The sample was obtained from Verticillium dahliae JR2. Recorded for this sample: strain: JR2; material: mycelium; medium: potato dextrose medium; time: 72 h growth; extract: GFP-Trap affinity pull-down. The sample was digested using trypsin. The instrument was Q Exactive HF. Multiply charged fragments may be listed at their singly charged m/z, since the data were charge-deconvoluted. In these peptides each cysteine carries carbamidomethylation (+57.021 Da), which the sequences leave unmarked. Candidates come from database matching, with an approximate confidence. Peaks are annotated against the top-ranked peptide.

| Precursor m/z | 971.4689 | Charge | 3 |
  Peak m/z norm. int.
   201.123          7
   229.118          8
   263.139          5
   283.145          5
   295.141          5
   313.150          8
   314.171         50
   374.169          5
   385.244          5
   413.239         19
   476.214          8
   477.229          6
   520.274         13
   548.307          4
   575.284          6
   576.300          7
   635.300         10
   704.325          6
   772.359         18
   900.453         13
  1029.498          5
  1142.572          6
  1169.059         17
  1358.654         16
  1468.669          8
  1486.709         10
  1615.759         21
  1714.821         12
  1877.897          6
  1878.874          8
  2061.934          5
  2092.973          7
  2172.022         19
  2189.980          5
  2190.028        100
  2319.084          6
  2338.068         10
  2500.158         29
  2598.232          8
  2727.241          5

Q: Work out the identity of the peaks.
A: internal EV-CO 201.12, internal EV 229.12, internal VY 263.14, internal PSQ-H2O 295.14, internal PSQ 313.15, b3 314.17, a4 385.24, b4 413.24, internal PSQY 476.21, y6 520.27, a5 548.31, internal PSQYV 575.28, b5 576.30, y7 635.30, internal PSQYVE 704.33, y8 772.36, y9 900.45, y10 1029.50, y11 1142.57, y21(2+) 1169.06, y13 1358.65, y14 1486.71, y15 1615.76, y16 1714.82, y17 1877.90, y19 2092.97, y20-H2O 2172.02, y20 2190.03, y21-H2O 2319.08, y22 2500.16

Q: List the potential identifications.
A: {"AIEVYFPSQYVEQSELEKHDGASTGK": "near certain"}

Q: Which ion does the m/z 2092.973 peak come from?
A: m/z 2092.973 corresponds to y19, i.e. the last 19 residues (SQYVEQSELEKHDGASTGK), charge 1+.

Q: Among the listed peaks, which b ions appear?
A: b3, b4 and b5.